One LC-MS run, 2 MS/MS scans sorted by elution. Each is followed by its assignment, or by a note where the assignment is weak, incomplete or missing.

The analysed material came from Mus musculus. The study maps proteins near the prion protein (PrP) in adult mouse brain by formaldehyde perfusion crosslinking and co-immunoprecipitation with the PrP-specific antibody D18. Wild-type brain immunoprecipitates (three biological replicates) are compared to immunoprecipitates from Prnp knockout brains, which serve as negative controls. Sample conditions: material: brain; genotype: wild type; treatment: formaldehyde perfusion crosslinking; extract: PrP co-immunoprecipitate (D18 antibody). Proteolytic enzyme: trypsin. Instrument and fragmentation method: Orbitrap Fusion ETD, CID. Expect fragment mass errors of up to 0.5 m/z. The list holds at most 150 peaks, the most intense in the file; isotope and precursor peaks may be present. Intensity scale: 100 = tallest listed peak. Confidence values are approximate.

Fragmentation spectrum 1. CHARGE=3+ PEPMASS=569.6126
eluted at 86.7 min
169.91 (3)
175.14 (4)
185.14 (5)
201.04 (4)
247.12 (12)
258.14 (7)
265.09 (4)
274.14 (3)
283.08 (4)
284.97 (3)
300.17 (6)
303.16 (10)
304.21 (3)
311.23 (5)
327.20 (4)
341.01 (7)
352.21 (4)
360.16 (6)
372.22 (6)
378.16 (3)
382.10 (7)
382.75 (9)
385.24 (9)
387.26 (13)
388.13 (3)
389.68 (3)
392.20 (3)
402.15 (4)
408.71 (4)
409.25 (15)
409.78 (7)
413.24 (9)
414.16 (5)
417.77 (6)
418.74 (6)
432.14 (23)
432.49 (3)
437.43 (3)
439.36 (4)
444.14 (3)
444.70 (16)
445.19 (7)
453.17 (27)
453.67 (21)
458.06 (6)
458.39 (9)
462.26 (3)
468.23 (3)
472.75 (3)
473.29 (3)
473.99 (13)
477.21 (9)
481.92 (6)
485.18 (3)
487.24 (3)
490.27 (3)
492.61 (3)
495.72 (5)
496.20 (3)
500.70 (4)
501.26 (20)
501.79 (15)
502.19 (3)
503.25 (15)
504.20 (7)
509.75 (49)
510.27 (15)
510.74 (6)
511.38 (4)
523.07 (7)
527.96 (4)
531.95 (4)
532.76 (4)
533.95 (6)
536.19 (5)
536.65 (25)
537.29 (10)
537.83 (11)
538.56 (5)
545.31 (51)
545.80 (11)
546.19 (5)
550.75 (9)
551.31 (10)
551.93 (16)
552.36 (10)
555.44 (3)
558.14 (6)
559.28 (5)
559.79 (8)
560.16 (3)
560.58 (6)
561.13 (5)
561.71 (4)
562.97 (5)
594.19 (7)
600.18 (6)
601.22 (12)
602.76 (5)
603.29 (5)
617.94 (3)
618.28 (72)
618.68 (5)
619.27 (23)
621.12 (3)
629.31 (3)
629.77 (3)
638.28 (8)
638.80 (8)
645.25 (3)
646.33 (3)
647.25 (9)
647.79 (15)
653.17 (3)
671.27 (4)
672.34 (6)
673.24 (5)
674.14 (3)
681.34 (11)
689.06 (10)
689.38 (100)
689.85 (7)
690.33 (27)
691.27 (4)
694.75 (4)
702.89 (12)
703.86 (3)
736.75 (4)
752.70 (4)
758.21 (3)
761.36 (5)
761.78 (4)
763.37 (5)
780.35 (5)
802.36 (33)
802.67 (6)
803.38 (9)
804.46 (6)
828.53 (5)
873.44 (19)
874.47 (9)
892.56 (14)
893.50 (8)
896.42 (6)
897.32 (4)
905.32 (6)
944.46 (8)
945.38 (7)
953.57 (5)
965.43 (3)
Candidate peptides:
  SGVEAMN(+0.98)KSLAAEWGR [35%]
Assignments:
| m/z | ion |
|---|---|
| 175.14 | y1 |
| 618.28 | y5 |
| 689.38 | y6 |
| 802.36 | y7 |
| 453.17 | b9²⁺ |
| 545.31 | b11²⁺ |
| 601.22 | y5-NH3 |
| 509.75 | b10²⁺ or y9²⁺ |

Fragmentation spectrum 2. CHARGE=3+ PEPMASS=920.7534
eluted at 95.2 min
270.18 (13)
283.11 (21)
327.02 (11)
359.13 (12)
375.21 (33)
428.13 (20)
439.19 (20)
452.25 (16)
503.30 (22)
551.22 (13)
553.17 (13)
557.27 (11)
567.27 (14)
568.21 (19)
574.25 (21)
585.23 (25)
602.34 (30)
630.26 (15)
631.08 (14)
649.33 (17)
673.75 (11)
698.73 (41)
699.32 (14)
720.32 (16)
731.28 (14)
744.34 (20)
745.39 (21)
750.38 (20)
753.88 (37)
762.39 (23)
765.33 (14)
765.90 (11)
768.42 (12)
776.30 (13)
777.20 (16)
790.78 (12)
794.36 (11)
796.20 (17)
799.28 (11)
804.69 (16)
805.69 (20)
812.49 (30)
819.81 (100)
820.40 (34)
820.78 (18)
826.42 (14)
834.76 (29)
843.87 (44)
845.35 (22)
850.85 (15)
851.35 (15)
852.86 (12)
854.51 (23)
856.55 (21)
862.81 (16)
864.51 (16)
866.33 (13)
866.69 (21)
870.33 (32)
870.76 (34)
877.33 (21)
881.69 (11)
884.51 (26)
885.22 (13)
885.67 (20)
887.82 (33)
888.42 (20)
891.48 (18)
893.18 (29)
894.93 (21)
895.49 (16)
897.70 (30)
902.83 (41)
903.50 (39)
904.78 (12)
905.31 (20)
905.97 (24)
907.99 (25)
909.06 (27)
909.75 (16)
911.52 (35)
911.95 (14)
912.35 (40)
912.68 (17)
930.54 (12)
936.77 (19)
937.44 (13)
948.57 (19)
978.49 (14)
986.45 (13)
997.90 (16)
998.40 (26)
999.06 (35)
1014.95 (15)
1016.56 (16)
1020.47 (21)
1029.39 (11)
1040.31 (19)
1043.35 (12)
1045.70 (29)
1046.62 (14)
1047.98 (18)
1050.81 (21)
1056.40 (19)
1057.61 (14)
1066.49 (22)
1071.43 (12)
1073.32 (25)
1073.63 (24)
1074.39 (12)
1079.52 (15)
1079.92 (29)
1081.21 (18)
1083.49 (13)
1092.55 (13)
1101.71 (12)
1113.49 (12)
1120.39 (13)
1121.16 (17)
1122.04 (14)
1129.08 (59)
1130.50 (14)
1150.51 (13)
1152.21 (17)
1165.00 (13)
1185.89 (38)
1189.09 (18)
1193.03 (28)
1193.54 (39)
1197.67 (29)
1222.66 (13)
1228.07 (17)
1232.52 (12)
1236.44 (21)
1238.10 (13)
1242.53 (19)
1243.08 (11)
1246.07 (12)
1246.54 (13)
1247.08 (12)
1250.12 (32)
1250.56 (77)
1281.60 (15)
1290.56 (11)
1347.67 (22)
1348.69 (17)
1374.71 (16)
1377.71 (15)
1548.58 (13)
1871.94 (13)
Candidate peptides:
  YPNQVYYRPVDQYSNQNNFVHD [90%]
Precursor mass error: +0.7 ppm
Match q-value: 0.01
Assignments:
| m/z | ion |
|---|---|
| 745.39 | y6 |
| 998.40 | y16²⁺ |
| 1079.92 | y17²⁺ |
| 1193.54 | y19²⁺ |
| 1250.56 | y20²⁺ |
| 375.21 | b3 |
| 503.30 | b4 |
| 602.34 | b5 |
| 765.33 | b6 |
| 698.73 | b11²⁺ |
| 762.39 | b12²⁺ |
| 843.87 | b13²⁺ |
| 887.82 | b14²⁺ |
| 585.23 | b5-NH3 |
| 1066.49 | b8-H2O |